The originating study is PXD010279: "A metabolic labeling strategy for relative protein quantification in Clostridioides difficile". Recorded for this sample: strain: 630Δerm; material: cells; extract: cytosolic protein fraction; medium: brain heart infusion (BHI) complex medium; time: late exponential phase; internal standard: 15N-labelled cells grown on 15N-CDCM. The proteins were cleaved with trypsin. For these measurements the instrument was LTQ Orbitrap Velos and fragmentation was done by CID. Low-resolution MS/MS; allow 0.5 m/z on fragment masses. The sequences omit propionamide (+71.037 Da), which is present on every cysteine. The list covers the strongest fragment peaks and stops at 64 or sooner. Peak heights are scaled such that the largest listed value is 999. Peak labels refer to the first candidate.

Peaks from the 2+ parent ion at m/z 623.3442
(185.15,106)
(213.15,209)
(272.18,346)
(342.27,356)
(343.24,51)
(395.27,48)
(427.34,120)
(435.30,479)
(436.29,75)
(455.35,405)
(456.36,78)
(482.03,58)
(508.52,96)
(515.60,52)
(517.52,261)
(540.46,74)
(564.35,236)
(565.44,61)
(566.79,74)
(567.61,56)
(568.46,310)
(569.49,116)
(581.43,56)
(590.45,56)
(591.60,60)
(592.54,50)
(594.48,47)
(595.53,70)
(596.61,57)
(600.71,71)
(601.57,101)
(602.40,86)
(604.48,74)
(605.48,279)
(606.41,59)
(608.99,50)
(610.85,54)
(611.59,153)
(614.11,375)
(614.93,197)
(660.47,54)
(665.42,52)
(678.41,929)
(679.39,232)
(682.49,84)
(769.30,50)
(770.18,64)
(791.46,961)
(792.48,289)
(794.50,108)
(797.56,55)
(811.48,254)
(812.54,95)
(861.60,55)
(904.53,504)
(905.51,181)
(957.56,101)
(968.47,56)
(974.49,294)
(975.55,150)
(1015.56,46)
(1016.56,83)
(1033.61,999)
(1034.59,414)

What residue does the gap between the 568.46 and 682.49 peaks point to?
Spacing 114.03 -> asparagine (N), residue mass 114.04.

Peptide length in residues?
10 residues long.

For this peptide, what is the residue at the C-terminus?
R (arginine).

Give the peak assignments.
[(272.18, "y2"), (435.30, "y3"), (564.35, "y4"), (678.41, "y5"), (791.46, "y6"), (904.53, "y7"), (1033.61, "y8"), (517.52, "y8²⁺"), (213.15, "b2"), (342.27, "b3"), (455.35, "b4"), (568.46, "b5"), (682.49, "b6"), (811.48, "b7"), (974.49, "b8"), (660.47, "y5-H2O"), (1015.56, "y8-H2O"), (1016.56, "y8-NH3"), (508.52, "y8-H2O²⁺"), (665.42, "b6-NH3"), (794.50, "b7-NH3"), (957.56, "b8-NH3"), (185.15, "a2"), (427.34, "a4"), (540.46, "a5"), (614.11, "prec-H2O²⁺"), (436.29, "y3 isotope"), (456.36, "b4 isotope"), (565.44, "y4 isotope"), (569.49, "b5 isotope"), (679.39, "y5 isotope"), (792.48, "y6 isotope"), (812.54, "b7 isotope"), (905.51, "y7 isotope"), (975.55, "b8 isotope"), (1034.59, "y8 isotope")]

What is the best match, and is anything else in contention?
IVEIINEYPR (99%)